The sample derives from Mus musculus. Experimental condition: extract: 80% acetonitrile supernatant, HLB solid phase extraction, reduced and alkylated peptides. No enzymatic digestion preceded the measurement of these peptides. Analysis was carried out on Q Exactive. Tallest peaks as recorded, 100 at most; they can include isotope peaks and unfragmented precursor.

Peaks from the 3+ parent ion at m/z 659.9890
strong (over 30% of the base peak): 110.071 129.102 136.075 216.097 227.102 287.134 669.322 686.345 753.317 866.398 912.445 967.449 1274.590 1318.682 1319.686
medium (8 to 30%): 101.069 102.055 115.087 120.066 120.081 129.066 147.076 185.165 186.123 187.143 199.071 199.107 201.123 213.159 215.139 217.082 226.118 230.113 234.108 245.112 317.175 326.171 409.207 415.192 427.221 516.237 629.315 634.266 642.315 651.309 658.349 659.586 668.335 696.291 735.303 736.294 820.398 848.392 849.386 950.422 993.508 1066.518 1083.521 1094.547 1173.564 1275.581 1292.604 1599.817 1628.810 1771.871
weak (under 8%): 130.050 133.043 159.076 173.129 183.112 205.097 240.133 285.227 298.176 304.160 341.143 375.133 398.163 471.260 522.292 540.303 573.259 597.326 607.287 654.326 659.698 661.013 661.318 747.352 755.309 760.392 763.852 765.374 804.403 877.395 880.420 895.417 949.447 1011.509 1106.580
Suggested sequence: TNAQTGLPEVTIGKC[Carbamidomethyl]SSNT, 99%
Modified residues: carbamidomethylation on C15 | Formula: C80H136N24O32S | Calculated mass: 1976.9473 Da | Explained intensity: 54% | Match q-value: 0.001 | Source protein: BPI fold-containing family A member 2 (Bpifa2, P07743) | Precursor neutral mass: 1976.945 Da
Peak identities: imm. Q = 101.069, y1-H2O = 102.055, y1 = 120.066, imm. C(cam) = 133.043, internal TG = 159.076, internal VT-CO = 173.129, internal VT-H2O = 183.112, internal GK = 186.123, internal TI-CO = 187.143, b2-NH3 = 199.071, internal PE-CO = 199.107, internal VT = 201.123, internal TI = 215.139, b2 = 216.097, y2-NH3 = 217.082, internal PE = 227.102, internal QT = 230.113, y2 = 234.108, b3 = 287.134, internal PEV = 326.171, b4-NH3 = 398.163, b4 = 415.192, b5 = 516.237, internal PEVTI = 540.303, b6 = 573.259, internal PEVTIG = 597.326, a7 = 658.349, b7-H2O = 668.335, b7-NH3 = 669.322, b7 = 686.345, y6 = 696.291, y7-H2O = 735.303, y7-NH3 = 736.294, y7 = 753.317, y8-H2O = 848.392, y8 = 866.398, b9-NH3 = 895.417, b9 = 912.445, y9-H2O = 949.447, y9-NH3 = 950.422, y9 = 967.449, b10 = 1011.509, y10 = 1066.518, b11-H2O = 1094.547, y12-H2O = 1274.590, y12 = 1292.604